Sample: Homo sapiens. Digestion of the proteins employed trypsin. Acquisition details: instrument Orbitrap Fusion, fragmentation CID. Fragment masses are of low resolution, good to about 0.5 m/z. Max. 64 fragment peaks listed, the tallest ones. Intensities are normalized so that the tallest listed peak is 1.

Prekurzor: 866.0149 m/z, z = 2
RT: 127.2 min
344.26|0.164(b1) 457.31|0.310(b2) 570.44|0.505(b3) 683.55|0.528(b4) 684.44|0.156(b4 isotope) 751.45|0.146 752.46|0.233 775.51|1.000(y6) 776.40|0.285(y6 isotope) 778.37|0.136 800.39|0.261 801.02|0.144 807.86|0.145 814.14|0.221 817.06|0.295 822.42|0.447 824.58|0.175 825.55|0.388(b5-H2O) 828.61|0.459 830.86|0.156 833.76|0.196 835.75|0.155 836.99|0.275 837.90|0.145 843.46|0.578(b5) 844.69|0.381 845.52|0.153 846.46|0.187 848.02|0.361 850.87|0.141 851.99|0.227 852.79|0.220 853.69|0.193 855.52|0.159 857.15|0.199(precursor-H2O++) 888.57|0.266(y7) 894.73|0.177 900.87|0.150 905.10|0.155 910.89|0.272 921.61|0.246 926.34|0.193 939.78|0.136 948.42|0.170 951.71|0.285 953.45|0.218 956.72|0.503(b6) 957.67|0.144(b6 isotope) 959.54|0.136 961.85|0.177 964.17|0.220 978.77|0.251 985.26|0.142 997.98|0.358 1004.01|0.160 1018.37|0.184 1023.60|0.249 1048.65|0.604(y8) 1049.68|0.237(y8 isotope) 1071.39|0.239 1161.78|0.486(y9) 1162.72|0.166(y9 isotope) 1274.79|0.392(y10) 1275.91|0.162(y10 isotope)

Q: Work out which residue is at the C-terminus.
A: Lysine (K)

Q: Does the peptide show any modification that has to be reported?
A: Affirmative: a TMT 6/10/11-plex tag on the N-terminus, carbamidomethylation on C5 and a TMT 6/10/11-plex tag on K12.

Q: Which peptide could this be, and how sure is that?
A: (tmt)-NIIIC(cam)LPTGSGK(tmt)
Est. probability: 99%

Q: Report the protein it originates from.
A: Interferon-induced helicase C domain-containing protein 1 (IFIH1, Q9BYX4), residues 324 to 335.